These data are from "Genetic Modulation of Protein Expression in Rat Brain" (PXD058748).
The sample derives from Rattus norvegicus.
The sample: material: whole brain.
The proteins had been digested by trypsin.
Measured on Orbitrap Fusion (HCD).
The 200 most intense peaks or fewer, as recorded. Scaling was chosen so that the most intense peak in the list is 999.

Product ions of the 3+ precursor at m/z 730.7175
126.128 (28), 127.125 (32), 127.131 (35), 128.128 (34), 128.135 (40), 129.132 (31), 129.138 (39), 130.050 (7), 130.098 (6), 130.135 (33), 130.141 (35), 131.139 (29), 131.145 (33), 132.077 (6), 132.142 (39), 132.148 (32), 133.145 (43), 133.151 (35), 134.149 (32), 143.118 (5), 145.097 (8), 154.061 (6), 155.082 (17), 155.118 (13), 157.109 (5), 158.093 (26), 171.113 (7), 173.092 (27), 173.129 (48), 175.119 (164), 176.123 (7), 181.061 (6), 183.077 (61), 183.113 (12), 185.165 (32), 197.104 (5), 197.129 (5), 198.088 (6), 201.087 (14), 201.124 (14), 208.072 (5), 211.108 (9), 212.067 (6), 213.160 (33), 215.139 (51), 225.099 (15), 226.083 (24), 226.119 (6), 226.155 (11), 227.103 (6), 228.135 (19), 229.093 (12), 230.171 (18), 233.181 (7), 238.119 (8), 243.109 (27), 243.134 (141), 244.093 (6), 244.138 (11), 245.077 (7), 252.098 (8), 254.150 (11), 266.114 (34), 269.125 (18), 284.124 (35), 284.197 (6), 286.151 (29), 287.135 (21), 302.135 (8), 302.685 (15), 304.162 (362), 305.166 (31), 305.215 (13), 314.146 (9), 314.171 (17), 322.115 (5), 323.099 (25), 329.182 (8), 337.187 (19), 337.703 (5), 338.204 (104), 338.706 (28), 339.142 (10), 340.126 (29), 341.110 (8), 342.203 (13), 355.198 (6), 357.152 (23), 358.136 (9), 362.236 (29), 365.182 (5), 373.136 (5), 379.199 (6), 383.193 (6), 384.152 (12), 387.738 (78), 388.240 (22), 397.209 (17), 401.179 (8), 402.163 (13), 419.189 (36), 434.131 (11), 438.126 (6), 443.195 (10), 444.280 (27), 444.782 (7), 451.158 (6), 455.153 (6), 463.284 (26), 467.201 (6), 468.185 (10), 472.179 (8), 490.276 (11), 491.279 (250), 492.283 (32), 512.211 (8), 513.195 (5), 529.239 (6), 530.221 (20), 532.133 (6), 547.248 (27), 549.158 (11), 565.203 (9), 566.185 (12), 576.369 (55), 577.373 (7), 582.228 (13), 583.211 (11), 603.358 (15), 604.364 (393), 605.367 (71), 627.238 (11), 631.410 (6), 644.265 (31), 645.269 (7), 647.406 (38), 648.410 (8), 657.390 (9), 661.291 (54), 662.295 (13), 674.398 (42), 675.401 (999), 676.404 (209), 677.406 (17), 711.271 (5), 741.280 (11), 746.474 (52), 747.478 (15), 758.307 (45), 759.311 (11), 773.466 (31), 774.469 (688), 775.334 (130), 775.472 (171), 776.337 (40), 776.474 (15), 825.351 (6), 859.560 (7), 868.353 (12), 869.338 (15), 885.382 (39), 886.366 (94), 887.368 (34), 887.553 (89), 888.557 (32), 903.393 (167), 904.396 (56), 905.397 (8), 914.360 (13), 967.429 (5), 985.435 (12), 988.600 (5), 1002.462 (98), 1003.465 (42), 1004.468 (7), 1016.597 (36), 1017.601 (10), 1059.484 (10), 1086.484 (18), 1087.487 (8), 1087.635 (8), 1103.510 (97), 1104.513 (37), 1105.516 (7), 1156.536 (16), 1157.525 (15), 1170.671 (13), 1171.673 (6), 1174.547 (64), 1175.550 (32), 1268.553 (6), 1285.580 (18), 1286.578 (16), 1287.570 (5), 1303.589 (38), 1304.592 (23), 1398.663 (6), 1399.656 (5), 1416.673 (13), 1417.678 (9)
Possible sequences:
  [TMTpro]-GEIAVLEATVQNNQDER (99%)
Elemental formula: C85[13C]7H153N25[15N]2O34
Calculated monoisotopic mass: 2189.1249 Da
Precursor mass error: +2.6 ppm
Share of listed intensity explained: 87%
Protein match: Early endosome antigen 1 (Eea1, A0A8I6AIN6)
Residues: 1423-1439
Species: Rattus norvegicus
Neutral mass: 2189.131 Da
Annotation:
tag reporter 126.13
tag reporter 127.13
tag reporter 127.13
tag reporter 128.13
tag reporter 128.14
tag reporter 129.13
tag reporter 129.14
tag reporter 130.14
tag reporter 130.14
tag reporter 131.14
tag reporter 131.15
tag reporter 132.14
tag reporter 132.15
tag reporter 133.15
tag reporter 133.15
tag reporter 134.15
int(AV-CO) 143.12
int(AT-CO) 145.10
int(AT-H2O) 155.08
y(1)-H2O 157.11
y(1)-NH3 158.09
int(AV) 171.11
int(AT) 173.09
int(TV-CO) 173.13
y(1) 175.12
y(1) 13C 176.12
int(EA-H2O) 183.08
int(TV-H2O) 183.11
int(VL-CO) 185.17
int(EA) 201.09
int(TV) 201.12
int(VL) 213.16
int(EI-CO) 215.14
int(VQ) 228.14
int(NN) 229.09
int(QN) 243.11
int(EI) 243.13
int(QD) 244.09
int(EI) 13C 244.14
int(DE) 245.08
int(EAT-H2O) 284.12
int(IAV) 284.20
y(2)-H2O 286.15
y(2)-NH3 287.14
int(EAT) 302.14
y(2) 304.16
y(2) 13C 305.17
cleaved tag 305.22
int(EIA) 314.17
int(TVQ) 329.18
int(VLE) 342.20
int(QNN) 357.15
int(NQD) 358.14
b(1) 362.24
int(QDE) 373.14
y(3)-H2O 401.18
y(3)-NH3 402.16
y(3) 419.19
y(7)-H2O 2+ 443.20
a(2) 463.28
int(NNQD) 472.18
b(2) 491.28
b(2) 13C 492.28
y(4)-H2O 529.24
y(4)-NH3 530.22
y(4) 547.25
a(3) 576.37
a(3) 13C 577.37
b(3) 604.36
b(3) 13C 605.37
y(5)-NH3 644.27
y(5)-NH3 13C 645.27
a(4) 647.41
a(4) 13C 648.41
b(4)-H2O 657.39
y(5) 661.29
y(5) 13C 662.30
b(4) 675.40
b(4) 13C 676.40
b(4) 13C2 677.41
a(5) 746.47
a(5) 13C 747.48
y(6)-NH3 758.31
y(6)-NH3 13C 759.31
b(5) 774.47
y(6) 775.33
b(5) 13C 775.47
y(6) 13C 776.34
b(5) 13C2 776.47
a(6) 859.56
y(7)-H2O 885.38
y(7)-NH3 886.37
y(7)-NH3 13C 887.37
b(6) 887.55
b(6) 13C 888.56
y(7) 903.39
y(7) 13C 904.40
y(7) 13C2 905.40
y(8)-NH3 985.44
a(7) 988.60
y(8) 1002.46
y(8) 13C 1003.47
y(8) 13C2 1004.47
b(7) 1016.60
b(7) 13C 1017.60
y(9)-NH3 1086.48
y(9)-NH3 13C 1087.49
b(8) 1087.64
y(9) 1103.51
y(9) 13C 1104.51
y(9) 13C2 1105.52
y(10)-H2O 1156.54
y(10)-NH3 1157.53
b(9)-H2O 1170.67
b(9)-H2O 13C 1171.67
y(10) 1174.55
y(10) 13C 1175.55
y(11)-H2O 1285.58
y(11)-H2O 13C 1286.58
y(11)-H2O 13C2 1287.57
y(11) 1303.59
y(11) 13C 1304.59
y(12)-H2O 1398.66
y(12)-H2O 13C 1399.66
y(12) 1416.67
y(12) 13C 1417.68